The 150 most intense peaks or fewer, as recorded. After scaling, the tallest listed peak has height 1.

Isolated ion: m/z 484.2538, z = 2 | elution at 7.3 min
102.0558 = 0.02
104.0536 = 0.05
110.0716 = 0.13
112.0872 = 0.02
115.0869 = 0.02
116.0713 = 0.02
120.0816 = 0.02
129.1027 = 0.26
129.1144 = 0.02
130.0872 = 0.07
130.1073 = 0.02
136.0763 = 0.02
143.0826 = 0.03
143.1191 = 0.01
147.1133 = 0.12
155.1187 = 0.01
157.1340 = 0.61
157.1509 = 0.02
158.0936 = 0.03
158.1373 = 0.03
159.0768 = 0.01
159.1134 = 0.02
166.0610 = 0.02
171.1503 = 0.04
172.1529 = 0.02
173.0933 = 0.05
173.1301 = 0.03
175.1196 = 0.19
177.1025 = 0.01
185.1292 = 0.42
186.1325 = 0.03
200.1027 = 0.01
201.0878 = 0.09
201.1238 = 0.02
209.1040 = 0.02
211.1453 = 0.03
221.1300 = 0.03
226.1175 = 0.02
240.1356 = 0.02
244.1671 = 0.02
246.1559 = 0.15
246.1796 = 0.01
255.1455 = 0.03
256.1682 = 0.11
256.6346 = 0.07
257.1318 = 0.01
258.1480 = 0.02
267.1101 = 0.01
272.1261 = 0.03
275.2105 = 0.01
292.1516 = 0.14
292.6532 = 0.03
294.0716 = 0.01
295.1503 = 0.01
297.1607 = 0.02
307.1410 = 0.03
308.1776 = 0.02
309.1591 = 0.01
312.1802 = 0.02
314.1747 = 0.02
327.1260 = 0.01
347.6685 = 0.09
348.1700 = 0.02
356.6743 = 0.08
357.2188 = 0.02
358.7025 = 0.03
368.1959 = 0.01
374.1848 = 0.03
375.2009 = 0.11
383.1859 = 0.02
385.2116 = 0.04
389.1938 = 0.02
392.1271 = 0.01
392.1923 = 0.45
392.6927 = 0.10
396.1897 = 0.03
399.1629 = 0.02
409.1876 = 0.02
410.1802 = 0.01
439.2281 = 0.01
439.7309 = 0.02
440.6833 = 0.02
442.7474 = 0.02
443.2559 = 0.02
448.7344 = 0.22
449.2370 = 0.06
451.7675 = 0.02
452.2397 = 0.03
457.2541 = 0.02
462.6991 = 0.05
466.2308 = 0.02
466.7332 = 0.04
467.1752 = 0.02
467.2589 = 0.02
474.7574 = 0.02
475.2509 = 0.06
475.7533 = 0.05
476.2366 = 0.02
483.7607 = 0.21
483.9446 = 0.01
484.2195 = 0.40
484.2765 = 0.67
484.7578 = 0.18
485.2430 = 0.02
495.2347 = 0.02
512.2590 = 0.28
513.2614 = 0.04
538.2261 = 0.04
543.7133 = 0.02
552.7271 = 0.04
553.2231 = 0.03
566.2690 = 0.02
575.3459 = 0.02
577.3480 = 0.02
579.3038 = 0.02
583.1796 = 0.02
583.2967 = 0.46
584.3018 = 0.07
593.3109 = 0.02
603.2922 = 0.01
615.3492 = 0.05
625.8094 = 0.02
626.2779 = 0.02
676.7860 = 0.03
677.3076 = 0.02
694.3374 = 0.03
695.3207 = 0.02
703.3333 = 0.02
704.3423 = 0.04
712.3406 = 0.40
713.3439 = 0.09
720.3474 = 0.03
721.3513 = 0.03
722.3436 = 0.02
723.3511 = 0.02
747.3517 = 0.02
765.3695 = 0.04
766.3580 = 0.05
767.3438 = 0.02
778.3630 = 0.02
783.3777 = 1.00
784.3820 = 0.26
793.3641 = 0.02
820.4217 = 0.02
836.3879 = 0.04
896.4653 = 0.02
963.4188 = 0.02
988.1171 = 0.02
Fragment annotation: 175.1196 y1 +R, 246.1559 y2 +A, 375.2009 y3 +E, 512.2590 y4 +H, 256.6346 y4++, 583.2967 y5 +A, 292.1516 y5++, 712.3406 y6 +E, 356.6743 y6++, 783.3777 y7 +A, 392.1923 y7++, 896.4653 y8 +L, 448.7344 y8++, 185.1292 b2 +AL, 256.1682 b3 +A, 385.2116 b4 +E, 593.3109 b6 +AH, 297.1607 b6++, 722.3436 b7 +E, 158.0936 y1-NH3, 495.2347 y4-NH3, 566.2690 y5-NH3, 694.3374 y6-H2O, 695.3207 y6-NH3, 347.6685 y6-H2O++, 765.3695 y7-H2O, 766.3580 y7-NH3, 383.1859 y7-H2O++, 439.7309 y8-H2O++, 704.3423 b7-H2O, 157.1340 a2, 475.2509 precursor-H2O++, 173.0933 int AE-CO, 201.0878 int AE, 209.1040 int AH, 267.1101 int HE, 272.1261 int AEA, 314.1747 int LAE, 409.1876 int AEAH, 102.0558 imm E, 110.0716 imm H, 112.0872 imm R-NH3, 129.1144 imm R, 158.1373 a2 isotope, 186.1325 b2 isotope, 292.6532 y5++ isotope, 348.1700 y6-H2O++ isotope, 392.6927 y7++ isotope, 449.2370 y8++ isotope, 475.7533 precursor-H2O++ isotope, 513.2614 y4 isotope, 584.3018 y5 isotope, 713.3439 y6 isotope, 723.3511 b7 isotope, 784.3820 y7 isotope
Sequence: ALAEAHEAR - 99%
Chemical formula: C40H66N14O14 | Precursor error: +4.9 ppm | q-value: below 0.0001 | Protein's organism: Nitratidesulfovibrio vulgaris

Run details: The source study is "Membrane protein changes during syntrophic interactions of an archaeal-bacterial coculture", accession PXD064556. The study covers Nitratidesulfovibrio vulgaris str. Hildenborough and Methanococcus maripaludis S2. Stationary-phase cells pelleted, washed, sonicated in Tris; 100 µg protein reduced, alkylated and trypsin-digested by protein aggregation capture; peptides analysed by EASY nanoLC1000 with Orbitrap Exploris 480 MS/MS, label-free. Experimental condition: material: whole cells; medium: CCMA medium, anaerobic, 37 °C; time: stationary phase. The protein sample was treated with trypsin for digestion. MS instrument: Orbitrap Exploris 480 | fragmentation: HCD.